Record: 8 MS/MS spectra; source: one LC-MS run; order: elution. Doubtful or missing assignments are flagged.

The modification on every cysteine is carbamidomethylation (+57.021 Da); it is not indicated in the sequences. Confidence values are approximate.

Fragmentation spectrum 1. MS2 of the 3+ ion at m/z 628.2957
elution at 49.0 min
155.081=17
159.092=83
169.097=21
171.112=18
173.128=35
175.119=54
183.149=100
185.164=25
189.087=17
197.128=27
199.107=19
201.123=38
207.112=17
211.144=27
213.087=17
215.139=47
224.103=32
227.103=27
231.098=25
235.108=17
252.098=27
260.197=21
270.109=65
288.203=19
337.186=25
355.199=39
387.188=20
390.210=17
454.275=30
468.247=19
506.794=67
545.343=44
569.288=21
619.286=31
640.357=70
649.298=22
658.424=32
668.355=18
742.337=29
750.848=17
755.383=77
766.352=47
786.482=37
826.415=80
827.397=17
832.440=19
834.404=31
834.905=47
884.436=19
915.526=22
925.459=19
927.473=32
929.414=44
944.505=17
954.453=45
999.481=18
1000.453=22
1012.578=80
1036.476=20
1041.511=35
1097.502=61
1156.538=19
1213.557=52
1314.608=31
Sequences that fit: {"N[+0.9840]GPIWTGDNTADWGHLK": "95%"}
Elemental formula: C84H119N23O27; Mass error: +0.4 ppm; Share of listed intensity explained: 33%; Bond coverage: 13 of 16
Matched peaks:
155.081=17 [?]
159.092=83 [imm. W]
169.097=21 [?]
171.112=18 [?]
173.128=35 [?]
175.119=54 [?]
183.149=100 [?]
185.164=25 [?]
189.087=17 [?]
197.128=27 [?]
199.107=19 [?]
201.123=38 [?]
207.112=17 [?]
211.144=27 [?]
213.087=17 [?]
215.139=47 [?]
224.103=32 [?]
227.103=27 [?]
231.098=25 [?]
235.108=17 [?]
252.098=27 [b3-H2O]
260.197=21 [y2]
270.109=65 [b3]
288.203=19 [?]
337.186=25 [?]
355.199=39 [?]
387.188=20 [?]
390.210=17 [?]
454.275=30 [y4]
468.247=19 [?]
506.794=67 [?]
545.343=44 [?]
569.288=21 [?]
619.286=31 [?]
640.357=70 [y5]
649.298=22 [y12-NH3++]
658.424=32 [?]
668.355=18 [?]
742.337=29 [y13-NH3++]
750.848=17 [y13++]
755.383=77 [y6]
766.352=47 [?]
786.482=37 [?]
826.415=80 [y7]
827.397=17 [?]
832.440=19 [?]
834.404=31 [?]
834.905=47 [?]
884.436=19 [y16++]
915.526=22 [?]
925.459=19 [?]
927.473=32 [y8]
929.414=44 [?]
944.505=17 [?]
954.453=45 [?]
999.481=18 [?]
1000.453=22 [?]
1012.578=80 [?]
1036.476=20 [?]
1041.511=35 [y9]
1097.502=61 [?]
1156.538=19 [y10]
1213.557=52 [y11]
1314.608=31 [y12]

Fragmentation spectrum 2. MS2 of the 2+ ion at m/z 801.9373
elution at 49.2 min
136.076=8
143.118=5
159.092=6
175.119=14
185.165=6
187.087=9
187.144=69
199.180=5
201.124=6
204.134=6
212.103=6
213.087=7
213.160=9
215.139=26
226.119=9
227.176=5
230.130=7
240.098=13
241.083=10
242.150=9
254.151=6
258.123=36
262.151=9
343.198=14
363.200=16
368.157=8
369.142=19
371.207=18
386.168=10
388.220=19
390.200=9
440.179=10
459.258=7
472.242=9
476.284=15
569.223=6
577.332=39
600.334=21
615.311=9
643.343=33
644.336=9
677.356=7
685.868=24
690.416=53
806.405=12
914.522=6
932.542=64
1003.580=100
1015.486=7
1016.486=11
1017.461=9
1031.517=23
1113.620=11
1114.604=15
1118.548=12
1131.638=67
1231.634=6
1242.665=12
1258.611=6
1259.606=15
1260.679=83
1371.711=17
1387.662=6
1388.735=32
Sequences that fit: no confident match

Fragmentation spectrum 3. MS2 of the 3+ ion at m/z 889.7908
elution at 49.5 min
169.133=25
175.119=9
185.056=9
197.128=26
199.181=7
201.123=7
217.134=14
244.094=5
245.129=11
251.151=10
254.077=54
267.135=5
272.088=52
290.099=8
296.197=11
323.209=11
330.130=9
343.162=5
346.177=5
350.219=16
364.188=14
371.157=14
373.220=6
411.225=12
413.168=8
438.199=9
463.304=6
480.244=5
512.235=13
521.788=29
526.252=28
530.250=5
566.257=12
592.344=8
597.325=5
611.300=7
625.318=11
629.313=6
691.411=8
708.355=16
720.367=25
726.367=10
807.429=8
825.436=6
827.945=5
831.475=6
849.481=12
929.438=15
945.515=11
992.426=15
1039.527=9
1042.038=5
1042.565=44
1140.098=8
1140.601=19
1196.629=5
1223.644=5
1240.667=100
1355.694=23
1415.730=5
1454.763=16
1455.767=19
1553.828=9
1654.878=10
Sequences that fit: {"DSSIPVAN[+0.9840]DVTVIDPTPPKPSYPTR": "85%", "DSSIPVANDVTVIDPTPPKPSYPTR isolated at M+1": "5%"}
A deamidated peptide is hard to tell from a heavier isotope of the unmodified one.
Elemental formula: C118H187N29O41; Mass error: +2.5 ppm; Share of listed intensity explained: 37%; Bond coverage: 8 of 24
Matched peaks (first sequence):
169.133=25 [?]
175.119=9 [y1]
185.056=9 [b2-H2O]
197.128=26 [?]
199.181=7 [?]
201.123=7 [?]
217.134=14 [?]
244.094=5 [?]
245.129=11 [?]
251.151=10 [?]
254.077=54 [?]
267.135=5 [?]
272.088=52 [b3-H2O]
290.099=8 [b3]
296.197=11 [?]
323.209=11 [int PPK]
330.130=9 [int N[+0.9840]DV]
343.162=5 [?]
346.177=5 [?]
350.219=16 [?]
364.188=14 [?]
371.157=14 [?]
373.220=6 [y3]
411.225=12 [?]
413.168=8 [?]
438.199=9 [?]
463.304=6 [?]
480.244=5 [?]
512.235=13 [?]
521.788=29 [y9++]
526.252=28 [?]
530.250=5 [?]
566.257=12 [?]
592.344=8 [?]
597.325=5 [?]
611.300=7 [?]
625.318=11 [?]
629.313=6 [?]
691.411=8 [?]
708.355=16 [?]
720.367=25 [y6]
726.367=10 [?]
807.429=8 [?]
825.436=6 [?]
827.945=5 [?]
831.475=6 [?]
849.481=12 [?]
929.438=15 [?]
945.515=11 [y8]
992.426=15 [?]
1039.527=9 [?]
1042.038=5 [?]
1042.565=44 [y9]
1140.098=8 [?]
1140.601=19 [?]
1196.629=5 [?]
1223.644=5 [y11-NH3]
1240.667=100 [y11]
1355.694=23 [y12]
1415.730=5 [?]
1454.763=16 [?]
1455.767=19 [?]
1553.828=9 [?]
1654.878=10 [?]

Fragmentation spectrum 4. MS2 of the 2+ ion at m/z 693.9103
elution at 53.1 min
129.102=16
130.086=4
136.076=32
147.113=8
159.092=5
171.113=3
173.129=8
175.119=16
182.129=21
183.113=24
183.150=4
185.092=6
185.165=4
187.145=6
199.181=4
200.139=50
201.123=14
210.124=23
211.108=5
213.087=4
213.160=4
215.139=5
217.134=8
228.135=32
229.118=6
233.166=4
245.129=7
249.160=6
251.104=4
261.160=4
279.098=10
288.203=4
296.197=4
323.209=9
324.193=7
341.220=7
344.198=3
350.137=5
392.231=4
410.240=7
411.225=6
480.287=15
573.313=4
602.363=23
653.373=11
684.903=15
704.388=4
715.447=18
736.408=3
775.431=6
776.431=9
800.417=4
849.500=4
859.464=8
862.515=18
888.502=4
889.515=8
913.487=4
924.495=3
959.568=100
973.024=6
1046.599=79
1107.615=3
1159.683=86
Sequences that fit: {"QVISPFISQVVR[+14.0157]": "25%"}
Matched peaks:
129.102=16 [?]
130.086=4 [?]
136.076=32 [?]
147.113=8 [?]
159.092=5 [?]
171.113=3 [?]
173.129=8 [int IS-CO]
175.119=16 [?]
182.129=21 [?]
183.113=24 [int IS-H2O]
183.150=4 [?]
185.092=6 [int SP]
185.165=4 [int VI-CO]
187.145=6 [?]
199.181=4 [?]
200.139=50 [a2]
201.123=14 [int IS]
210.124=23 [b2-H2O]
211.108=5 [b2-NH3]
213.087=4 [?]
213.160=4 [int VI]
215.139=5 [?]
217.134=8 [int PF-CO]
228.135=32 [b2]
229.118=6 [?]
233.166=4 [int FI-CO]
245.129=7 [int PF]
249.160=6 [?]
251.104=4 [?]
261.160=4 [int FI]
279.098=10 [?]
288.203=4 [y2]
296.197=4 [?]
323.209=9 [b3-H2O]
324.193=7 [b3-NH3]
341.220=7 [b3]
344.198=3 [?]
350.137=5 [?]
392.231=4 [?]
410.240=7 [b4-H2O]
411.225=6 [b4-NH3]
480.287=15 [y8++]
573.313=4 [?]
602.363=23 [y5]
653.373=11 [?]
684.903=15 [prec-H2O++]
704.388=4 [?]
715.447=18 [y6]
736.408=3 [?]
775.431=6 [?]
776.431=9 [?]
800.417=4 [?]
849.500=4 [?]
859.464=8 [?]
862.515=18 [y7]
888.502=4 [?]
889.515=8 [?]
913.487=4 [?]
924.495=3 [?]
959.568=100 [y8]
973.024=6 [?]
1046.599=79 [y9]
1107.615=3 [?]
1159.683=86 [y10]

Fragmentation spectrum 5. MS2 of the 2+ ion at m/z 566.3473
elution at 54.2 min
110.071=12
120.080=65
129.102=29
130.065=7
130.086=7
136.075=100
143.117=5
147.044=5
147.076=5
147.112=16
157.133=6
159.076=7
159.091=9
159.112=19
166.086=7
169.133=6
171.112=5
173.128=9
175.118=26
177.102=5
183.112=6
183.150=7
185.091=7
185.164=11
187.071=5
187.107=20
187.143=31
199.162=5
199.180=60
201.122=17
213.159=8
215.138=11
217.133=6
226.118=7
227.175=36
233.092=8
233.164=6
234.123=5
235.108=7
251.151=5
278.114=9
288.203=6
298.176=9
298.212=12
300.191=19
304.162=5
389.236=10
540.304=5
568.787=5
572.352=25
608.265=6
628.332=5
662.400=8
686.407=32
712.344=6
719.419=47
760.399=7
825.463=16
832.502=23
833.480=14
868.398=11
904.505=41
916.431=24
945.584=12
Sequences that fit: {"LLAFPSIIEK isolated at M+1": "99%"}
Elemental formula: C55H91N11O14; Share of listed intensity explained: 35%; Bond coverage: 5 of 9
Matched peaks:
110.071=12 [?]
120.080=65 [imm. F]
129.102=29 [y1-H2O]
130.065=7 [?]
130.086=7 [y1-NH3]
136.075=100 [?]
143.117=5 [?]
147.044=5 [?]
147.076=5 [?]
147.112=16 [y1]
157.133=6 [?]
159.076=7 [?]
159.091=9 [?]
159.112=19 [?]
166.086=7 [?]
169.133=6 [?]
171.112=5 [?]
173.128=9 [?]
175.118=26 [?]
177.102=5 [?]
183.112=6 [?]
183.150=7 [?]
185.091=7 [?]
185.164=11 [?]
187.071=5 [?]
187.107=20 [?]
187.143=31 [?]
199.162=5 [?]
199.180=60 [a2]
201.122=17 [?]
213.159=8 [?]
215.138=11 [?]
217.133=6 [?]
226.118=7 [?]
227.175=36 [b2]
233.092=8 [?]
233.164=6 [?]
234.123=5 [?]
235.108=7 [?]
251.151=5 [?]
278.114=9 [?]
288.203=6 [?]
298.176=9 [int PSI]
298.212=12 [b3]
300.191=19 [?]
304.162=5 [?]
389.236=10 [y3]
540.304=5 [int PSIIE]
568.787=5 [?]
572.352=25 [?]
608.265=6 [?]
628.332=5 [?]
662.400=8 [?]
686.407=32 [y6]
712.344=6 [?]
719.419=47 [?]
760.399=7 [?]
825.463=16 [?]
832.502=23 [?]
833.480=14 [y7]
868.398=11 [?]
904.505=41 [y8]
916.431=24 [?]
945.584=12 [?]

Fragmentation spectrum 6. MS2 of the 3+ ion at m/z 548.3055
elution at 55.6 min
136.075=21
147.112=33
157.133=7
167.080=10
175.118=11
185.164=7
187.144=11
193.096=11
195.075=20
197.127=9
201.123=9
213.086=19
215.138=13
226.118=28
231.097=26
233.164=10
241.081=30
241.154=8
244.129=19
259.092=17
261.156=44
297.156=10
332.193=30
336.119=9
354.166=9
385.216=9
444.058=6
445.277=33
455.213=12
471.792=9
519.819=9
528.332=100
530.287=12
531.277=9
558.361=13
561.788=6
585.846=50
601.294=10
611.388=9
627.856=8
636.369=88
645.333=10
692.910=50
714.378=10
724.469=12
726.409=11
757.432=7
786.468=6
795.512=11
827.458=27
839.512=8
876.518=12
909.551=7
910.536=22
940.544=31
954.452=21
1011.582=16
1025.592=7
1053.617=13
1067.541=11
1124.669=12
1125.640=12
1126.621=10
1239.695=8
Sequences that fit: {"EELTDVR[+14.0157]DLILANK": "50%", "EELTDVRD[+14.0157]LILANK": "15%", "EELTD[+14.0157]VRDLILANK": "15%"}
Localization is not certain.
Matched peaks (first sequence):
136.075=21 [?]
147.112=33 [y1]
157.133=7 [?]
167.080=10 [?]
175.118=11 [?]
185.164=7 [?]
187.144=11 [int LT-CO]
193.096=11 [?]
195.075=20 [?]
197.127=9 [int LT-H2O]
201.123=9 [?]
213.086=19 [?]
215.138=13 [int LT]
226.118=28 [?]
231.097=26 [a2]
233.164=10 [?]
241.081=30 [b2-H2O]
241.154=8 [?]
244.129=19 [y2-NH3]
259.092=17 [b2]
261.156=44 [y2]
297.156=10 [?]
332.193=30 [y3]
336.119=9 [?]
354.166=9 [b3-H2O]
385.216=9 [?]
444.058=6 [?]
445.277=33 [y4]
455.213=12 [b4-H2O]
471.792=9 [?]
519.819=9 [y9-NH3++]
528.332=100 [y9++]
530.287=12 [?]
531.277=9 [?]
558.361=13 [y5]
561.788=6 [?]
585.846=50 [y10++]
601.294=10 [?]
611.388=9 [?]
627.856=8 [y11-NH3++]
636.369=88 [y11++]
645.333=10 [?]
692.910=50 [y12++]
714.378=10 [?]
724.469=12 [?]
726.409=11 [?]
757.432=7 [y13++]
786.468=6 [y7]
795.512=11 [?]
827.458=27 [?]
839.512=8 [?]
876.518=12 [?]
909.551=7 [?]
910.536=22 [?]
940.544=31 [?]
954.452=21 [b8-H2O]
1011.582=16 [?]
1025.592=7 [?]
1053.617=13 [?]
1067.541=11 [b9-H2O]
1124.669=12 [?]
1125.640=12 [?]
1126.621=10 [?]
1239.695=8 [?]

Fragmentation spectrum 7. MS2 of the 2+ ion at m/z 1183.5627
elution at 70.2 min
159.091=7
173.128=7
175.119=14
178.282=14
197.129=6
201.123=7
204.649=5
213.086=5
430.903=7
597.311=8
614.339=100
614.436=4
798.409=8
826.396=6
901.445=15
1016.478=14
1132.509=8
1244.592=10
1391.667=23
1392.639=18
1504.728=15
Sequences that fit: {"EGLSSQMQLFLDDATDPWGVR isolated at M+1": "90%"}
Elemental formula: C103H157N27O35S; Share of listed intensity explained: 75%; Bond coverage: 7 of 20
Matched peaks:
159.091=7 [imm. W]
173.128=7 [int LS-CO]
175.119=14 [y1]
178.282=14 [?]
197.129=6 [?]
201.123=7 [int LS]
204.649=5 [?]
213.086=5 [int DP]
430.903=7 [?]
597.311=8 [y5-NH3]
614.339=100 [y5]
614.436=4 [?]
798.409=8 [?]
826.396=6 [?]
901.445=15 [y8]
1016.478=14 [y9]
1132.509=8 [?]
1244.592=10 [y11]
1391.667=23 [y12]
1392.639=18 [?]
1504.728=15 [y13]

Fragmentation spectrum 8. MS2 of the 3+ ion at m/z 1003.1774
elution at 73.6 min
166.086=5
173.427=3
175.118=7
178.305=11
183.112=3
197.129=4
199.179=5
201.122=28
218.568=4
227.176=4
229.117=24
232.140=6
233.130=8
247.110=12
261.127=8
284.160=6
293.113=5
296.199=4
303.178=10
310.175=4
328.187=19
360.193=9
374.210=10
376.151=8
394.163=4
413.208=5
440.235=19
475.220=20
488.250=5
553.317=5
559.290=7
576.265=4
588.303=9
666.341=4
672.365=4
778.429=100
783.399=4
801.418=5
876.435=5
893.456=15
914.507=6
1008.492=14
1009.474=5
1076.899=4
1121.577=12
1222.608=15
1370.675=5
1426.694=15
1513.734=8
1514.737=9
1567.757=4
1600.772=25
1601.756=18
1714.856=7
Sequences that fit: no peptide assigned

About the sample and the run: Protein cleavage by trypsin. Acquisition was done on Orbitrap Fusion Lumos.